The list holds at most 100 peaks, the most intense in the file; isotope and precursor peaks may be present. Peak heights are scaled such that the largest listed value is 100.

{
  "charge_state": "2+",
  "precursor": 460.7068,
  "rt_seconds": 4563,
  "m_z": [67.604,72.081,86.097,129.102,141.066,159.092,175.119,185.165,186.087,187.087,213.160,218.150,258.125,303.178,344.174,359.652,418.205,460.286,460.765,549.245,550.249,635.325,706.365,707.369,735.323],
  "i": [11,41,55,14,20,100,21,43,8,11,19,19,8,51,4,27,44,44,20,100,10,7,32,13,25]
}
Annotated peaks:
159.092: imm W
175.119: y1
186.087: b3
258.125: int AW
303.178: y3
359.652: y6-NH3^2
418.205: y4
549.245: y5
550.249: y5 13C
735.323: y6
ID: GGAWMDGAR
Conf.: 99%
Modifications: none | Elemental formula: C38H57N13O12S | Calculated mass: 919.3970 Da | Mass error: +2.2 ppm | Intensity explained: 53% | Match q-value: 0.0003 | Species: Pseudomonas putida | Stretches of unproven order: G1-A3, G7-A8

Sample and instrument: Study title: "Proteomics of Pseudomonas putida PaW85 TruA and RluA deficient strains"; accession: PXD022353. The sample is from Pseudomonas putida KT2440. The peptides result from digestion with trypsin. The instrument was LTQ Orbitrap XL.